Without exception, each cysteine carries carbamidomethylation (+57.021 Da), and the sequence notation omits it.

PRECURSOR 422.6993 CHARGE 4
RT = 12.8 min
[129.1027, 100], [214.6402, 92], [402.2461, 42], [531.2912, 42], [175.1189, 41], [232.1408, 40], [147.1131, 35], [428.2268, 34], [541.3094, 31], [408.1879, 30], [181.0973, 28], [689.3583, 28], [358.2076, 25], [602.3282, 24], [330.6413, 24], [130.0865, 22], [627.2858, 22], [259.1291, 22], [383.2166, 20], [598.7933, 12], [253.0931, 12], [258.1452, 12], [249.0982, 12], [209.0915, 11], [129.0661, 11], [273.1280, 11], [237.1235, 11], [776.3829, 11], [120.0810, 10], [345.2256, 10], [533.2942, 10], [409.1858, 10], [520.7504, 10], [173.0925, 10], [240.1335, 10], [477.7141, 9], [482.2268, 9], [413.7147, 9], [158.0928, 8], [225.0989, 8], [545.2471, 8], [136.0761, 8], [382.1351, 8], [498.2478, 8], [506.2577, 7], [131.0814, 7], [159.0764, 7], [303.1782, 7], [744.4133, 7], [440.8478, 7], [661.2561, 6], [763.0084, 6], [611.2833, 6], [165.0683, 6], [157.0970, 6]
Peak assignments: 402.2461 -> y4, 531.2912 -> y5, 175.1189 -> y1, 232.1408 -> y2, 408.1879 -> b4-H2O, 689.3583 -> y7, 602.3282 -> y6, 330.6413 -> b6-H2O(2+), 209.0915 -> b2-NH3, 273.1280 -> b5-H2O(2+), 345.2256 -> y3, 409.1858 -> int PSHS, 413.7147 -> y8(2+), 158.0928 -> y1-NH3, 545.2471 -> b5-H2O, 382.1351 -> int EHD, 661.2561 -> b6-NH3
Proposed sequence: QPAEHDPSHSAEGLGR
ID confidence: very strong
PTMs: none; Precursor mass error: -1.7 ppm; Matched intensity: 34%; Bonds covered: 8 of 15; Taxon: Paracoccus denitrificans; Precursor neutral mass: 1686.768 Da; Residues whose order the peaks leave open: Q1-S8

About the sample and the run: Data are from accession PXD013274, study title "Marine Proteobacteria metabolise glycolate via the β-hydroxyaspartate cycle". Taxonomy: Paracoccus denitrificans PD1222. Recorded for this sample: strain: PD1222; material: cells; time: mid-exponential phase; extract: SDS lysate, tryptic peptides (SP3). enzyme=trypsin. MS used: Q Exactive.